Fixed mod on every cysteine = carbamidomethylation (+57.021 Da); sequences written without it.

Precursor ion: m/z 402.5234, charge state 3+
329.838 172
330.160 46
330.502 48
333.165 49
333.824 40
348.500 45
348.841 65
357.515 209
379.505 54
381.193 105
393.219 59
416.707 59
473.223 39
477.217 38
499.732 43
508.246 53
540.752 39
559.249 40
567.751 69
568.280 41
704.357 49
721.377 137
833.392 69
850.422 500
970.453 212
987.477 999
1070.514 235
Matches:
#1 AM[+15.9949]HEGRDFAR	0.98
Molecular formula: C49H76N18O16S; Precursor error: +6.3 ppm; Backbone bonds with an ion: 6 of 9; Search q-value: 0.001
Peaks accounted for: 393.219 y3; 416.707 y7-H2O++; 508.246 y4; 559.249 y9-NH3++; 567.751 y9++; 704.357 y6-NH3; 721.377 y6; 833.392 y7-NH3; 850.422 y7; 970.453 y8-NH3; 987.477 y8; 1070.514 y9-CH4SO

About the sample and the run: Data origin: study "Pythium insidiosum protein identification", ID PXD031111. The origin of the sample is Pythium sp. PV So7. Experimental condition: strain: Pi-S; material: cell-free culture filtrate; medium: Sabouraud dextrose broth; time: 7 days; treatment: 25 °C (ambient temperature). enzyme=trypsin. Instrument of acquisition: Bruker Daltonics micrOTOF series.